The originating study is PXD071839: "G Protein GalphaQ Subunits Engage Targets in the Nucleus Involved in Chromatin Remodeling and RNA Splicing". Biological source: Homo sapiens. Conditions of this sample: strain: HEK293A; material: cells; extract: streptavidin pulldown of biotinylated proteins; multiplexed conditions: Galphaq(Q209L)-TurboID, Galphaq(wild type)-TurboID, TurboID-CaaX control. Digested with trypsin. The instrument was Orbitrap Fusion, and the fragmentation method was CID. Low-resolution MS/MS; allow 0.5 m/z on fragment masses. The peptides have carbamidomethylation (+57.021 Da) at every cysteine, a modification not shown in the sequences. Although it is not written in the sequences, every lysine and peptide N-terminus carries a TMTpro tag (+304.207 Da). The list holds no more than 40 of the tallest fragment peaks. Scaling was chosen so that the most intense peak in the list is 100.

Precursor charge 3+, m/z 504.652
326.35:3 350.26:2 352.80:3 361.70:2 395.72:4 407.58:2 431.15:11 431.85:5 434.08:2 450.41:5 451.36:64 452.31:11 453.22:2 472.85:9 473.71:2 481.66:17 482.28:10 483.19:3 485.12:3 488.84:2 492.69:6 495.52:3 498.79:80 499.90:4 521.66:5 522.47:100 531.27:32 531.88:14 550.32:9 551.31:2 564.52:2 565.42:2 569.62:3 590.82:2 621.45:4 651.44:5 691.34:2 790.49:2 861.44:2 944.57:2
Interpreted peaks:
326.35 → y3++
361.70 → y4++
395.72 → b4++
431.15 → b5++
451.36 → y1
452.31 → y1 iso1
472.85 → b6-H2O++
481.66 → b6++
498.79 → precursor-H2O+++
522.47 → b7-H2O++
531.27 → b7++ or b2
550.32 → y2
551.31 → y2 iso1
651.44 → y3
691.34 → b3
790.49 → b4
861.44 → b5
Best hit: LICVATVK (99%)
Modifications: only the fixed ones
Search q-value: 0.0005
Protein match: Lethal(3)malignant brain tumor-like protein 2 (L3MBTL2, Q969R5)
Neutral mass: 1510.934 Da